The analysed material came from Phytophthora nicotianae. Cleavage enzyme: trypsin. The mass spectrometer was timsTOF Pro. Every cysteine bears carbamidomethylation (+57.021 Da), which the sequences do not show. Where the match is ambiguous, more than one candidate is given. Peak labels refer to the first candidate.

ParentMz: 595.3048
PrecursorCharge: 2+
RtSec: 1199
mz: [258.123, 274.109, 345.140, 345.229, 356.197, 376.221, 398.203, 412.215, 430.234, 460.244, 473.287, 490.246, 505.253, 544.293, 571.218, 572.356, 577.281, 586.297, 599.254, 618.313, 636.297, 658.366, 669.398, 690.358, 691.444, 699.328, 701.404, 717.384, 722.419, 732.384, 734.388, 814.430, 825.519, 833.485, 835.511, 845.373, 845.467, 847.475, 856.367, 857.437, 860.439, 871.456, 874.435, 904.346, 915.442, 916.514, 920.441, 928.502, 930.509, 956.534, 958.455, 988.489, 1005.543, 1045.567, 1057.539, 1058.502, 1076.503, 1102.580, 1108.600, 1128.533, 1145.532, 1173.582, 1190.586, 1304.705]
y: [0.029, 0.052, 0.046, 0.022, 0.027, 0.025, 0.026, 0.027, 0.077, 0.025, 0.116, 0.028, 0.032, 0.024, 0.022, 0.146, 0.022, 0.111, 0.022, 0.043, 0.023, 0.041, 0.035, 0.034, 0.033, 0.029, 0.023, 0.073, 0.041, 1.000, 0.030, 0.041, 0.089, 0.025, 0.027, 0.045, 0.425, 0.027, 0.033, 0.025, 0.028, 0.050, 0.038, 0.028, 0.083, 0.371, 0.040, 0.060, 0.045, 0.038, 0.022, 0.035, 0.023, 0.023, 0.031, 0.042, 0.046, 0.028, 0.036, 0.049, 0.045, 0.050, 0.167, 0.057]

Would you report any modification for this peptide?
No, none.

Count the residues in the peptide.
It contains 11 residues.

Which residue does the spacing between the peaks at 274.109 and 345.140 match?
The separation is 71.031, consistent with alanine (A) at residue mass 71.037.

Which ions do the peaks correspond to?
345.23 [y3 +GLR] | 473.29 [y4 +Q] | 572.36 [y5 +V] | 732.38 [y6 +C] | 845.47 [y7 +L] | 916.51 [y8 +A] | 1045.57 [y9 +E] | 1102.58 [y10 +G] | 274.11 [b3 +SGE] | 345.14 [b4 +A] | 845.37 [b8] | 699.33 [b7-H2O] | 586.30 [precursor-H2O++]

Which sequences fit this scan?
#1 SGEALCVQGLR	secure, 99%

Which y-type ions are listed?
y3, y4, y5, y6, y7, y8, y9 and y10.